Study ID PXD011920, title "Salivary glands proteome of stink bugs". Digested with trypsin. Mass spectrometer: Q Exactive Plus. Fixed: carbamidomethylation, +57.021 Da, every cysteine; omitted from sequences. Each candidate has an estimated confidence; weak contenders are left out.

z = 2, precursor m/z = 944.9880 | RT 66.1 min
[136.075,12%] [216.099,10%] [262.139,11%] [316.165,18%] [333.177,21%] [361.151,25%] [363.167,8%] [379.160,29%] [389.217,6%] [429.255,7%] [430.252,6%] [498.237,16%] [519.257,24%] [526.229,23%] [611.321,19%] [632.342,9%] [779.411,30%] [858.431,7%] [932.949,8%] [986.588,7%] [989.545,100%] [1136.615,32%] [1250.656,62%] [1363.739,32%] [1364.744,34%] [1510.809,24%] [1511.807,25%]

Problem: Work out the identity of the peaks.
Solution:
- 262.139: y2 +DK
- 333.177: y3 +A
- 519.257: y4 +W
- 632.342: y5 +L
- 779.411: y6 +F
- 989.545: y8 +PI
- 1136.615: y9 +F
- 1250.656: y10 +N
- 1363.739: y11 +I
- 1510.809: y12 +F
- 379.160: b3 +YSQ
- 526.229: b4 +F
- 361.151: b3-18
- 498.237: a4
- 216.099: SQ internal
- 363.167: SQF internal
- 389.217: QFI internal
- 136.075: immonium Y
- 1364.744: y11 13C
- 1511.807: y12 13C

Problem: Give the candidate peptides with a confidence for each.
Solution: YSQFINFPIFLWADK (confident, 99%)